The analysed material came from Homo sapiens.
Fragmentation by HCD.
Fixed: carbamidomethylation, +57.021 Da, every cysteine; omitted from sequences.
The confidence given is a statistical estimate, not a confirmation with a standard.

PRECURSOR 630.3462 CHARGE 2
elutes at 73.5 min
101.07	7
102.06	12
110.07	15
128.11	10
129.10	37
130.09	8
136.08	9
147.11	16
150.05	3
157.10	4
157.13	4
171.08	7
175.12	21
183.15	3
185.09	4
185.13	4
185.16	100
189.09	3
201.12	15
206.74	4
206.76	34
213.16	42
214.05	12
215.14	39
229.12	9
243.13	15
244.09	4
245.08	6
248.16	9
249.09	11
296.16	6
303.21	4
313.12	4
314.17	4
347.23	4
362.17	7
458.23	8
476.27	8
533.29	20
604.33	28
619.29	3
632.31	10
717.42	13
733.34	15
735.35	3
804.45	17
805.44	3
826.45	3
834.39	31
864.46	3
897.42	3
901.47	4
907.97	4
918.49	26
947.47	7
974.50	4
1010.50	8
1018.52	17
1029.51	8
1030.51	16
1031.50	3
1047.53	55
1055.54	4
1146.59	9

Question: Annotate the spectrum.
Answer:
- y(1)+ +K, 147.11
- y(2)+ +T, 248.16
- y(3)+ +V, 347.23
- y(4)+ +E, 476.27
- y(5)+ +G, 533.29
- y(6)+ +A, 604.33
- y(7)+ +L, 717.42
- y(8)+ +S, 804.45
- y(9)+ +N, 918.49
- y(10)+ +E, 1047.53
- y(11)+ +V, 1146.59
- b(2)+ +IV, 213.16
- y(1)-H2O+, 129.10
- y(1)-NH3+, 130.09
- y(10)-H2O+, 1029.51
- y(10)-NH3+, 1030.51
- a(2)+, 185.16
- int(LA-CO), 157.13
- int(LA), 185.13
- int(SL), 201.12
- int(VE), 229.12
- int(EN), 244.09
- imm. E, 102.06

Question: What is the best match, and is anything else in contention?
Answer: IVENSLAGEVTK
Est. probability: 0.99
Lower-ranked matches: none found

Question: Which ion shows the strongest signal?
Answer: m/z 185.16, ion a(2)+, the first 2 residues (IV), charge 1+, minus CO.

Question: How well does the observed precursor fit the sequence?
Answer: The theoretical m/z is 630.3457, which gives an error of +0.8 ppm.